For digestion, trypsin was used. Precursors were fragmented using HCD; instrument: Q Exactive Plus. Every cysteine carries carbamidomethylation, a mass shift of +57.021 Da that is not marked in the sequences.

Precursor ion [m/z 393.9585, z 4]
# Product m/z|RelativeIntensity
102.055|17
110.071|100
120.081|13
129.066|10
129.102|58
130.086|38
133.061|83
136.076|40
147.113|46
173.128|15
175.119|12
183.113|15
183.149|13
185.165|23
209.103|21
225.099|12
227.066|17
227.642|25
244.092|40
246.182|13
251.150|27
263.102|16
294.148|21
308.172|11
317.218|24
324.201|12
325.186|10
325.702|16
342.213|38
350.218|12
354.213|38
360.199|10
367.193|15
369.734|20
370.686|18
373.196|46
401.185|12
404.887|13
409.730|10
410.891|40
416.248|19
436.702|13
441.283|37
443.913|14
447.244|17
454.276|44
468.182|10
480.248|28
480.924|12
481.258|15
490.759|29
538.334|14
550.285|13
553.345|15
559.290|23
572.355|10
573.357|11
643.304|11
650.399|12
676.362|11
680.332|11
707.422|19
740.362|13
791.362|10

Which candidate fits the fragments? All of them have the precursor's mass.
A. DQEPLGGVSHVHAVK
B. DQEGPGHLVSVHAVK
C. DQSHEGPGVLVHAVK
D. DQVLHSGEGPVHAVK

D: DQVLHSGEGPVHAVK. The counts of b and y ions that match are 8 for A, 8 for B, 9 for C and 18 for D.

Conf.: confident, 99%
Ion assignments: 147.11 is y1+ +K, 246.18 is y2+ +V, 317.22 is y3+ +A, 454.28 is y4+ +H, 227.64 is y4++, 553.35 is y5+ +V, 650.40 is y6+ +P, 325.70 is y6++, 707.42 is y7+ +G, 354.21 is y7++, 447.24 is y9++ +GE, 490.76 is y10++ +S, 559.29 is y11++ +H, 373.20 is y11+++, 410.89 is y12+++ +L, 443.91 is y13+++ +V, 244.09 is b2+ +DQ, 680.33 is b6+, 129.10 is y1-H2O+, 130.09 is y1-NH3+, 409.73 is y8-H2O++, 550.29 is y11-H2O++, 227.07 is b2-NH3+, 209.10 is internal HA, 225.10 is internal HS, 251.15 is internal LH, 308.17 is internal VHA, 350.22 is internal VLH, 102.06 is imm(E), 110.07 is imm(H)